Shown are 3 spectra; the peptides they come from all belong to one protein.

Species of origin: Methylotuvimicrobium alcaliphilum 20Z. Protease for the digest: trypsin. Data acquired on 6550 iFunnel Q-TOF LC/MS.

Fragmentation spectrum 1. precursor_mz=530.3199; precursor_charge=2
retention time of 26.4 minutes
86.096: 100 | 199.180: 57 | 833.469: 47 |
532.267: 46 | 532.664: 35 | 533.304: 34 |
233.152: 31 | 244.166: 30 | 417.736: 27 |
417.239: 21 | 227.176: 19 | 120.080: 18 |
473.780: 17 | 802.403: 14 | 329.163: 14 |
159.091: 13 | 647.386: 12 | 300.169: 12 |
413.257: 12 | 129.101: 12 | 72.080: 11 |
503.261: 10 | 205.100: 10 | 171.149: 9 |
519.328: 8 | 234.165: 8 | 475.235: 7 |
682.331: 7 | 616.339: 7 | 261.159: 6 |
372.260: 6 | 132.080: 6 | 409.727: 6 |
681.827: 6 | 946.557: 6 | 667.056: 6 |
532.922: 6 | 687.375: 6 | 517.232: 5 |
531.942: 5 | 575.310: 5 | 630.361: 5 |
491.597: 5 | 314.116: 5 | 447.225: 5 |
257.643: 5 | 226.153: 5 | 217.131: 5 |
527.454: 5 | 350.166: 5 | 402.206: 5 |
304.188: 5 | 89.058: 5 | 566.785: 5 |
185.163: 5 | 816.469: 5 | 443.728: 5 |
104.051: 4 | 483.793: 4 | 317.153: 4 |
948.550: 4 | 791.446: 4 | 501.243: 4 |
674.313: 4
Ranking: {"ILWQFKPK": 0.99}
Fragment assignments: y2 (244.17) | y3 (372.26) | y4 (519.33) | y5 (647.39) | y6 (833.47) | y6^2+ (417.24) | y7 (946.56) | y7^2+ (473.78) | b2 (227.18) | b3 (413.26) | b6 (816.47) | y1-H2O (129.10) | y5-NH3 (630.36) | a2 (199.18) | int(LW) (300.17) | imm(L/I) (86.10) | imm(F) (120.08) | imm(W) (159.09)

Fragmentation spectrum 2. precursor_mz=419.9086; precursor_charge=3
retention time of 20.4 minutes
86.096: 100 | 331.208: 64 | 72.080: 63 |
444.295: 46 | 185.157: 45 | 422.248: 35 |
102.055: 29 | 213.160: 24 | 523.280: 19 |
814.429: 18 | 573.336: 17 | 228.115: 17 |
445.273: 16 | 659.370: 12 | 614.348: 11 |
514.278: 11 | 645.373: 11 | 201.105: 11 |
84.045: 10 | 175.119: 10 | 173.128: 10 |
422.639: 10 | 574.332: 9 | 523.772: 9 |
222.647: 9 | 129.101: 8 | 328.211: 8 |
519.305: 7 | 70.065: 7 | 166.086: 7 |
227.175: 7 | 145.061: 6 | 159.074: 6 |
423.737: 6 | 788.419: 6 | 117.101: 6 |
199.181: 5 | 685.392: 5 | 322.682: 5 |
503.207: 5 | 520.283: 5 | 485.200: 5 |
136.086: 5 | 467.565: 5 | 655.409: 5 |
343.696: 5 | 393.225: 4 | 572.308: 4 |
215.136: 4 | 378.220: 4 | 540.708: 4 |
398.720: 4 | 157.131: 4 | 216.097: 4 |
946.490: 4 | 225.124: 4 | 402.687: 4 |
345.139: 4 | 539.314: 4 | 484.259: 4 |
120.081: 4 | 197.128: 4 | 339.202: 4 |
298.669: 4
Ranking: {"VIVGTSGAELGVR": 0.99}
Fragment assignments: y1 (175.12) | y3 (331.21) | y4 (444.30) | y4^2+ (222.65) | y5 (573.34) | y8 (788.42) | y10 (946.49) | y11^2+ (523.28) | b2 (213.16) | b7 (614.35) | b8 (685.39) | b9 (814.43) | y11-H2O^2+ (514.28) | b6-H2O (539.31) | int(SG) (145.06) | int(SGA) (216.10) | int(SGAE) (345.14) | imm(V) (72.08) | imm(E-H2O) (84.05) | imm(L/I) (86.10) | imm(E) (102.06)

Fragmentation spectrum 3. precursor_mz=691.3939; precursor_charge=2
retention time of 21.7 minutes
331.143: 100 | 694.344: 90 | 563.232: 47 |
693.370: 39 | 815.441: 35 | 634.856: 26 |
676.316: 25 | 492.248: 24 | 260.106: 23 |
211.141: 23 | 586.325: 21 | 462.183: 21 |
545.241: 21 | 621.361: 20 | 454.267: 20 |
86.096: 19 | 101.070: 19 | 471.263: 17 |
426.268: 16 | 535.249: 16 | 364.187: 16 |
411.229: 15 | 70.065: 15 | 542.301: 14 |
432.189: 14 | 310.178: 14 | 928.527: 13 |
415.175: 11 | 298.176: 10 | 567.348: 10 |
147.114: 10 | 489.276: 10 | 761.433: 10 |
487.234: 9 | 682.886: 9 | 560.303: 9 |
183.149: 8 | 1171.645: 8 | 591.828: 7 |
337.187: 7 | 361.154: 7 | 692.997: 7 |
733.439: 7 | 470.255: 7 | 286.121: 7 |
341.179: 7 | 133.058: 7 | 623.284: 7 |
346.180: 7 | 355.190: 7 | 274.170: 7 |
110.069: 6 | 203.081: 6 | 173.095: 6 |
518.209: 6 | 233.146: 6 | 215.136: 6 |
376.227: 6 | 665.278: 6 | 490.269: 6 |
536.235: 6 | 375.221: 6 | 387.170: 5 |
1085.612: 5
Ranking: {"LPSGVIGHPITYK": 0.99}
Fragment assignments: y1 (147.11) | y2 (310.18) | y3 (411.23) | y5 (621.36) | y7 (815.44) | y8 (928.53) | y11 (1171.65) | y11^2+ (586.33) | y12^2+ (634.86) | b2 (211.14) | b3 (298.18) | b5 (454.27) | b6 (567.35) | b8 (761.43) | b4-H2O (337.19) | a2 (183.15) | a5 (426.27) | a8 (733.44) | prec-NH3^2+ (682.89) | imm(P) (70.07) | imm(L/I) (86.10) | imm(H) (110.07)

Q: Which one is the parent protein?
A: Methanol dehydrogenase, large subunit (mxaF, G4SV13).

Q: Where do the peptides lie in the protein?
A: ILWQFKPK (115-122), VIVGTSGAELGVR (198-210), LPSGVIGHPITYK (534-546).

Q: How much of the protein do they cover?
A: Out of 602 residues, 34; that is 6%.